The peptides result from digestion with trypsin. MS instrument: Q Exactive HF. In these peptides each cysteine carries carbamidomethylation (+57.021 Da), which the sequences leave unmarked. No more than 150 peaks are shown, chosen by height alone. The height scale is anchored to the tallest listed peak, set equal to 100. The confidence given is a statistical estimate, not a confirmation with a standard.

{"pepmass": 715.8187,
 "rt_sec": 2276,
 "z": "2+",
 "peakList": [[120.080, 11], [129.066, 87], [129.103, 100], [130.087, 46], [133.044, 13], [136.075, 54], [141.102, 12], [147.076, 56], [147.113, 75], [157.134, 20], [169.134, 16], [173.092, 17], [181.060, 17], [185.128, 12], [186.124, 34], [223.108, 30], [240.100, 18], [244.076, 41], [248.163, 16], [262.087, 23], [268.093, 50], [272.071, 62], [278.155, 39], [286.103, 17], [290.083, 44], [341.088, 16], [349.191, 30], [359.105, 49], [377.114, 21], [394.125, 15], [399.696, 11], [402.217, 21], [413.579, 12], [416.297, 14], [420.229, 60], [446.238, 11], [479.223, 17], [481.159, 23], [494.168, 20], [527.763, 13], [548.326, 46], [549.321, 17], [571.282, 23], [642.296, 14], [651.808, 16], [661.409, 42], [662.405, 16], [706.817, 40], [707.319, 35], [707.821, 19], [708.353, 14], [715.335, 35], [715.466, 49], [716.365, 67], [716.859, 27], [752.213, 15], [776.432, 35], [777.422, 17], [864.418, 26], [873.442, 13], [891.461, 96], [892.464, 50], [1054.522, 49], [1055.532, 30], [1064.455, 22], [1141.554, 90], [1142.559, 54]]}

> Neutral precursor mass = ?
In daltons, 1429.623, from (m/z − 1.00728) × 2.

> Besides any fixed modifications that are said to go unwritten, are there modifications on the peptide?
The answer is no.

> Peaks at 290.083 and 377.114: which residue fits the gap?
The spacing comes out at 87.031. That corresponds to serine (S), residue mass 87.032.

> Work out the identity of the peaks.
m/z 147.113: y1 +K
m/z 278.155: y2 +M
m/z 349.191: y3 +A
m/z 420.229: y4 +A
m/z 548.326: y5 +K
m/z 661.409: y6 +I
m/z 776.432: y7 +D
m/z 891.461: y8 +D
m/z 446.238: y8++
m/z 1054.522: y9 +Y
m/z 527.763: y9++
m/z 1141.554: y10 +S
m/z 571.282: y10++
m/z 290.083: b2 +EC
m/z 377.114: b3 +S
m/z 129.103: y1-H2O
m/z 130.087: y1-NH3
m/z 402.217: y4-H2O
m/z 873.442: y8-H2O
m/z 642.296: y11-H2O++
m/z 272.071: b2-H2O
m/z 359.105: b3-H2O
m/z 752.213: b6-H2O
m/z 1064.455: b9-H2O
m/z 262.087: a2
m/z 706.817: parent-H2O++
m/z 394.125: internal YDD
m/z 481.159: internal SYDD
m/z 133.044: immonium C(cam)
m/z 136.075: immonium Y
m/z 707.319: parent-H2O++ isotope
m/z 707.821: parent-H2O++ 2nd isotope
m/z 892.464: y8 isotope
m/z 1055.532: y9 isotope
m/z 1142.559: y10 isotope

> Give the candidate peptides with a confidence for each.
ECSYDDIKAAMK - 99%

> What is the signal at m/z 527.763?
For m/z 527.763, the assignment is y9++: the last 9 residues (YDDIKAAMK), charge 2+.

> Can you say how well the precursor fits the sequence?
The error is +0.8 ppm relative to the theoretical m/z of 715.8182.

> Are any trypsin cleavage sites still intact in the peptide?
No cut occurred after K8, so the count is 1.

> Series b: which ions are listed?
b2 and b3.